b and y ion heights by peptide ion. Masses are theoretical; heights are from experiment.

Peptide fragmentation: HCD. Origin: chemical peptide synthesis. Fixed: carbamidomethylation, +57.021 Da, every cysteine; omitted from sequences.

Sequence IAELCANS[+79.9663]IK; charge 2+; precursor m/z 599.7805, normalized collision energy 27
[
147.113; 0.160 y1
185.128; 1.000 b2
260.197; 0.070 y2
314.171; 0.790 b3
386.657; 0.100 y6++
427.195; 0.080 y3
427.255; 0.110 b4
443.199; 0.100 y7++
507.720; 0.040 y8++
541.238; 0.130 y4
543.238; 0.060 y9++
587.286; 0.020 b5
612.275; 0.400 y5
658.323; 0.040 b6
772.306; 0.600 y6
885.390; 0.610 y7
1014.433; 0.460 y8
1085.470; 0.500 y9
]

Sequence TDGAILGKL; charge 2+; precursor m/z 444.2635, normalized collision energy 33
[
132.102; 0.080 y1
217.082; 0.850 b2
260.197; 0.470 y2
274.103; 0.710 b3
317.218; 1.000 y3
345.140; 0.390 b4
430.302; 0.910 y4
458.225; 0.090 b5
543.386; 0.450 y5
614.424; 0.120 y6
671.445; 0.650 y7
786.472; 0.300 y8
]

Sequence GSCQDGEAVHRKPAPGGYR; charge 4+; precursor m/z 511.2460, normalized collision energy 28
[
145.061; 0.160 b2
275.143; 0.240 y5++
305.091; 0.050 b3
359.188; 0.030 y7++
380.212; 0.040 y10+++
413.235; 0.040 y11+++
436.914; 0.130 y12+++
452.225; 0.060 y4
498.936; 0.370 y14+++
501.286; 0.090 y9++
537.278; 0.920 y15+++
549.278; 0.210 y5
569.815; 0.260 y10++
579.964; 0.730 y16+++
619.349; 0.120 y11++
620.315; 0.030 y6
633.308; 1.000 y17+++
654.868; 0.110 y12++
717.368; 0.140 y7
747.349; 0.040 b14++
747.900; 0.160 y14++
805.413; 0.200 y15++
845.463; 0.020 y8
]

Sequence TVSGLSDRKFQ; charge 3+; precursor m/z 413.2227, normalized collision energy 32
[
201.123; 0.290 b2
289.674; 0.050 y4++
345.177; 0.050 b4
347.188; 0.060 y5++
390.704; 0.350 y6++
447.246; 0.190 y7++
472.762; 0.030 b9++
475.756; 0.260 y8++
519.272; 0.600 y9++
578.341; 0.520 y4
693.368; 0.380 y5
780.400; 1.000 y6
893.484; 0.090 y7
950.505; 0.060 y8
]

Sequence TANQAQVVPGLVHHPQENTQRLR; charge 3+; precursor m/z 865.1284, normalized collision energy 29
[
173.092; 0.066 b2
175.119; 0.049 y1
287.135; 0.066 b3
415.194; 0.098 b4
486.231; 0.115 b5
571.307; 0.098 y9++
614.289; 0.049 b6
639.837; 0.049 y10++
708.366; 0.033 y11++
713.358; 0.066 b7
757.900; 0.033 y12++
787.453; 0.033 y6
814.442; 0.033 y13++
842.953; 0.049 y14++
891.480; 1.000 y15++
941.014; 0.475 y16++
990.548; 0.377 y17++
1054.577; 0.361 y18++
1090.096; 0.312 y19++
1141.607; 0.066 y9
1154.125; 0.049 y20++
]

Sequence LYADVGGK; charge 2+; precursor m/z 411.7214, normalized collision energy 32
[
147.113; 0.100 y1
204.134; 0.240 y2
261.156; 0.680 y3
277.155; 0.100 b2
360.224; 0.700 y4
475.251; 0.250 y5
546.288; 1.000 y6
709.352; 0.540 y7
]

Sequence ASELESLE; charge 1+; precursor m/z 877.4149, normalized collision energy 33
[
148.060; 0.177 y1
159.076; 0.240 b2
261.145; 0.203 y2
288.119; 1.000 b3
348.177; 0.089 y3
401.203; 0.468 b4
477.219; 0.076 y4
530.246; 0.127 b5
617.278; 0.127 b6
]

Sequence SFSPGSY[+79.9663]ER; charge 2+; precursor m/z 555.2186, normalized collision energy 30
[
175.119; 0.040 y1
235.108; 0.250 b2
322.140; 0.070 b3
346.126; 0.020 y5++
394.652; 1.000 y6++
438.168; 0.200 y7++
547.191; 0.030 y3
634.223; 0.100 y4
691.245; 0.350 y5
788.297; 0.500 y6
875.329; 0.160 y7
]

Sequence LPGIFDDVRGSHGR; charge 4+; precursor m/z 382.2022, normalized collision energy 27
[
175.119; 0.030 y1
185.103; 0.020 y3++
211.144; 0.030 b2
232.140; 0.090 y2
256.812; 0.880 y7+++
268.166; 0.080 b3
295.155; 0.070 y8+++
335.181; 0.020 y6++
369.199; 0.020 y3
381.250; 0.010 b4
382.520; 0.080 y10+++
384.715; 0.640 y7++
420.214; 0.020 y11+++
439.222; 0.010 y12+++
442.228; 0.170 y8++
471.573; 0.140 y13+++
499.742; 0.250 y9++
513.253; 0.030 y5
573.276; 1.000 y10++
629.818; 0.120 y11++
658.329; 0.430 y12++
]

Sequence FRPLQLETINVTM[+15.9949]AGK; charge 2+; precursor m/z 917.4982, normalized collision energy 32
[
147.113; 0.590 y1
204.134; 0.890 y2
275.171; 1.000 y3
304.177; 0.450 b2
422.207; 0.420 y4
523.254; 0.550 y5
606.840; 0.420 b10++
642.372; 0.230 b5
706.898; 0.290 b12++
884.499; 0.470 b7
985.547; 0.220 b8
1098.631; 0.460 b9
1212.674; 0.670 b10
1311.742; 0.490 b11
1412.790; 0.270 b12
]

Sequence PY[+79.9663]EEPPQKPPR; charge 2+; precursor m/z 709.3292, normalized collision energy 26
[
175.119; 0.060 y1
272.172; 0.030 y2
341.090; 0.170 b2
369.224; 0.490 y3
410.245; 0.040 y7++
470.132; 0.170 b3
497.319; 0.100 y4
599.175; 0.850 b4
696.228; 0.110 b5
722.431; 0.140 y6
819.484; 1.000 y7
921.339; 0.100 b7
948.526; 0.100 y8
1049.434; 0.310 b8
1077.569; 0.160 y9
]

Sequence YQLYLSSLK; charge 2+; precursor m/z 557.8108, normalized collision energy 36
[
147.113; 0.470 y1
260.197; 0.340 y2
292.129; 1.000 b2
347.229; 0.370 y3
405.213; 0.200 b3
434.261; 0.750 y4
547.345; 0.470 y5
710.408; 0.510 y6
823.492; 0.660 y7
951.551; 0.070 y8
]

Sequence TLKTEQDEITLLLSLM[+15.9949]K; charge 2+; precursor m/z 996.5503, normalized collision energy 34
[
147.113; 0.290 y1
215.139; 0.320 b2
294.148; 1.000 y2
343.234; 0.500 b3
407.232; 0.360 y3
444.282; 0.550 b4
494.264; 0.890 y4
573.324; 0.170 b5
580.296; 0.110 b10++
607.348; 0.460 y5
701.383; 0.170 b6
720.432; 0.350 y6
816.410; 0.200 b7
833.516; 0.160 y7
889.484; 0.230 y15++
934.564; 0.280 y8
945.452; 0.270 b8
1047.648; 0.100 y9
1058.536; 0.310 b9
1159.584; 0.190 b10
1176.691; 0.120 y10
1272.668; 0.270 b11
1291.718; 0.190 y11
1385.752; 0.160 b12
1419.776; 0.100 y12
1498.836; 0.060 b13
1548.819; 0.100 y13
1585.868; 0.370 b14
1649.867; 0.140 y14
]